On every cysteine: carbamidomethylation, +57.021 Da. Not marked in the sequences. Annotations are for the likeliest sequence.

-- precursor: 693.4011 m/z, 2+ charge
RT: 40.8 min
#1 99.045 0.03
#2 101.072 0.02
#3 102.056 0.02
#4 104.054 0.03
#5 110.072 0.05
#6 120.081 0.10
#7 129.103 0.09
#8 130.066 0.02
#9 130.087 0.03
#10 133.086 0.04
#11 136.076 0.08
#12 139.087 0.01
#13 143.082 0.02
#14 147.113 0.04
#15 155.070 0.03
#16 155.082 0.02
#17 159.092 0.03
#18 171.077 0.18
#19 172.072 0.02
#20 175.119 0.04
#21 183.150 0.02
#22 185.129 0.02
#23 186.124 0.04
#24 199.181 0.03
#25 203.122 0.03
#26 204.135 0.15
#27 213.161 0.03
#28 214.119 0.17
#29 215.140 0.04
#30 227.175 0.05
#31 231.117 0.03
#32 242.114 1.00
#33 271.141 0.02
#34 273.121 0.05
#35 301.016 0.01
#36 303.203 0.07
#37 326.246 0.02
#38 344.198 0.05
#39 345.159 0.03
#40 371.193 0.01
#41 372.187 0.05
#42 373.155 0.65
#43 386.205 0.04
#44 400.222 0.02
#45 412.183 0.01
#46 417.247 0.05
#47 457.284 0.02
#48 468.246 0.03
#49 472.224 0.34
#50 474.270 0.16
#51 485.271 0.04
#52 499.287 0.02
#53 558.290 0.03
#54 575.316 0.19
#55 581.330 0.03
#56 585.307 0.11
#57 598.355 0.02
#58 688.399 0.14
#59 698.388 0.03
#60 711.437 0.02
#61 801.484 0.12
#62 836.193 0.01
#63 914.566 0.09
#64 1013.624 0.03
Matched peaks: 147.113 = y1; 204.135 = y2; 303.203 = y3; 417.247 = y4; 474.270 = y5; 575.316 = y6; 688.399 = y7; 801.484 = y8; 914.566 = y9; 171.077 = b2; 242.114 = b3; 373.155 = b4; 472.224 = b5; 585.307 = b6; 698.388 = b7; 129.103 = y1-H2O; 130.087 = y1-NH3; 186.124 = y2-H2O; 400.222 = y4-NH3; 558.290 = y6-NH3; 143.082 = a2; 214.119 = a3; 345.159 = a4; 172.072 = int(GN); 199.181 = int(LI-CO); 203.122 = int(MV-CO); 213.161 = int(VL); 215.140 = int(IT); 227.175 = int(LI); 231.117 = int(MV); 271.141 = int(GNV); 273.121 = int(TGN); 326.246 = int(VLI); 372.187 = int(TGNV); 386.205 = int(ITGN); 457.284 = int(MVLI); 104.054 = imm M
Sequence: (fo)-AAAMVLIITGNVGK (0.90)
PTMs: formylation on the N-terminus
Calculated monoisotopic mass: 1384.7748 Da
Source protein: Putative Nitrite oxidoreductase, alpha subunit (NITMOv2_4538, A0A0K2GJY5)
Measured neutral mass: 1384.788 Da

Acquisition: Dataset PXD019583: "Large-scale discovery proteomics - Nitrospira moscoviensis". Derived from Nitrospira moscoviensis. For digestion, trypsin was used. Instrument for these spectra: Q Exactive.